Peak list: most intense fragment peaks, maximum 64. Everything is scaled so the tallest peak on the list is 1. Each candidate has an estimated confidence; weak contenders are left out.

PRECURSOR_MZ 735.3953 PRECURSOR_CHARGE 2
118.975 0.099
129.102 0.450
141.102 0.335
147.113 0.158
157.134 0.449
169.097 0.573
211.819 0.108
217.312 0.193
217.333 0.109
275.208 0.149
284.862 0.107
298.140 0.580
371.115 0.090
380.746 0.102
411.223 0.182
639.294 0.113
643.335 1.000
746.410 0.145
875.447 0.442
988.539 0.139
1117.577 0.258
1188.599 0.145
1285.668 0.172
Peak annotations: 147.113 y1, 275.208 y2, 746.410 y6, 875.447 y7, 988.539 y8, 1117.577 y9, 1188.599 y10, 1285.668 y11, 643.335 y11^2+, 129.102 y1-H2O, 157.134 a2, 141.102 PA-CO internal, 169.097 PA internal, 298.140 PAE internal, 411.223 IPAE internal
Suggested sequence: AIPAEIEEENVKK
Match confidence: very strong
Molecular formula: C64H108N16O23
Calculated mass: 1468.7773 Da
Mass error: -0.9 ppm
Matched intensity: 85%
Bond coverage: 8 of 12
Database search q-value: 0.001
From protein: PH domain-containing protein (H312_03647, A0A059EVN3)
Location: 181-193
Protein's organism: Anncaliia algerae
Precursor neutral mass: 1468.776 Da

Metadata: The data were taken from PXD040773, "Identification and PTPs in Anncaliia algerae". Species: Anncaliia algerae. The study sought new polar tube proteins of the microsporidian Anncaliia algerae. Polar tubes were purified from germinated spores, and their proteins were extracted in three ways (total extract, SDS extract, and sequential SDS then DTT extract) and identified by LC-MS/MS. Spores germinated 2 h at 20 °C; polar tubes sonicated and purified by centrifugation; proteins extracted (total SDS/DTT, SDS, or sequential SDS then DTT), trypsin digested; nano-LC C18, Q Exactive HF-X, data-dependent acquisition, Mascot search. Protease used: trypsin. Which fragmentation method? HCD.